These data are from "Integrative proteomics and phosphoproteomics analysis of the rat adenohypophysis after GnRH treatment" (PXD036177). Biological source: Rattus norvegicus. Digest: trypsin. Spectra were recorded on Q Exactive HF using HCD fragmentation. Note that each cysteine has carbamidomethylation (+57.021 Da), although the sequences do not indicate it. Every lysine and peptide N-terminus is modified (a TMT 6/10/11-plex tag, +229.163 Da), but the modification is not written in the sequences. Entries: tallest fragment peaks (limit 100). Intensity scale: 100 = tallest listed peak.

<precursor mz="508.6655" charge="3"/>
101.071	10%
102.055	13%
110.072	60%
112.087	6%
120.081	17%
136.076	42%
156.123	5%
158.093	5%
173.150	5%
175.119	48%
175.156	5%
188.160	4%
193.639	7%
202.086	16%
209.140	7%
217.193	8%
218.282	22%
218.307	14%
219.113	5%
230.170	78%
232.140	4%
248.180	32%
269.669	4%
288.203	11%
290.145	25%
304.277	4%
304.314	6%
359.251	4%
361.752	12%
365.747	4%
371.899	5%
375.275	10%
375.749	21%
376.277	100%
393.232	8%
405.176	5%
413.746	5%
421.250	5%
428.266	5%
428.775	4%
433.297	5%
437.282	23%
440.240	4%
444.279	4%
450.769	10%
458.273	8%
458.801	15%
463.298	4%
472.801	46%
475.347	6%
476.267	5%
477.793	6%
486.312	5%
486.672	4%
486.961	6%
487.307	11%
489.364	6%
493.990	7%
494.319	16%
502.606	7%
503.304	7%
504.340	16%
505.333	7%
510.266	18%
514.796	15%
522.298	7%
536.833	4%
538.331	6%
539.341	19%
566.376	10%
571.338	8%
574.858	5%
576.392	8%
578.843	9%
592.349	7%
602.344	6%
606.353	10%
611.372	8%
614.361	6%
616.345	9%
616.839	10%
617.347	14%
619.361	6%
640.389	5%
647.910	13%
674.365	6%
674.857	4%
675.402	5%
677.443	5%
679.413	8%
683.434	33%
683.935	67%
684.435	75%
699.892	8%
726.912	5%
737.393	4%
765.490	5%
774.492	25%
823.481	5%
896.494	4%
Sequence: YKPTSLK, probability 99%
Modifications: only the fixed ones | Formula: C63[13C]12H125N12[15N]3O17 | Mass error: +3.6 ppm | Explained intensity: 23% | Backbone bonds with an ion: 6 of 6 | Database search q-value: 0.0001 | Protein's organism: Rattus norvegicus | Measured neutral mass: 1522.975 Da
Ions assigned: 376.277 y1 +K, 489.364 y2 +L, 576.392 y3 +S, 677.443 y4 +T, 774.492 y5 +P, 566.376 y6++ +K, 393.232 b1 +Y, 375.749 b2++ +K, 574.858 b6++, 359.251 y1-NH3, 136.076 imm. Y, 230.170 intact tag